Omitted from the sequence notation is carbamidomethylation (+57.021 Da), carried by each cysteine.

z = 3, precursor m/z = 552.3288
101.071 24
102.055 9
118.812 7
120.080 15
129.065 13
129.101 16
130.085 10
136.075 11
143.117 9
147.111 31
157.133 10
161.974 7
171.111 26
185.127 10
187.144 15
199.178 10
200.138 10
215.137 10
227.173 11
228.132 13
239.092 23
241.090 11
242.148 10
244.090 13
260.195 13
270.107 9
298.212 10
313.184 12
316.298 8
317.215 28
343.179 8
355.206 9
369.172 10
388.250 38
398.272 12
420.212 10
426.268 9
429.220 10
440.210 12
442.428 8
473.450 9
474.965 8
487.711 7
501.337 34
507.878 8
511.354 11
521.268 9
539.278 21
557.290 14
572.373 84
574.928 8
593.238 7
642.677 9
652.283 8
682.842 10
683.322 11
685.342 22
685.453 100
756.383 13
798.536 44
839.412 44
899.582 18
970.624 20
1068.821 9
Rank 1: LGEGTVQATLLALAGLK
Estimated probability: 99%
Alternative assignments: none in contention
Mass error: -1.2 ppm
Bond coverage: 12 of 16
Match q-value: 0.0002
Precursor neutral mass: 1653.965 Da
Fragment ions: 101.071 = imm Q; 102.055 = imm E; 129.065 = internal AG; 129.101 = y1-18; 130.085 = y1-17; 143.117 = a2; 147.111 = y1; 157.133 = internal LA-28; 171.111 = b2; 185.127 = internal LA; 187.144 = internal TL-28; 199.178 = internal LL-28; 200.138 = internal VQ-28; 215.137 = internal TL; 227.173 = internal LL; 228.132 = internal VQ; 242.148 = internal LAG; 244.090 = internal GEG; 260.195 = y2; 298.212 = internal LLA; 313.184 = internal ALAG; 317.215 = y3; 388.250 = y4; 440.210 = b5-18; 501.337 = y5; 539.278 = b6-18; 557.290 = b6; 572.373 = y6; 685.342 = b7; 685.453 = y7; 756.383 = b8; 798.536 = y8; 839.412 = b9-18; 899.582 = y9; 970.624 = y10

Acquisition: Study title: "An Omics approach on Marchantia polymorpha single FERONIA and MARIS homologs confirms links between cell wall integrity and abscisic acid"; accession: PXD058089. Species of origin: Marchantia polymorpha. Sample details: run type: fraction series; material: thallus with rhizoids; pooled conditions: Tak-1, Tak-2, Mpfer-1, Mpmri-1; extract: strong cation exchange fractionation; fraction: SCX fraction 7. Proteolytic enzyme: trypsin. Recorded with HCD fragmentation (instrument: Q Exactive Plus).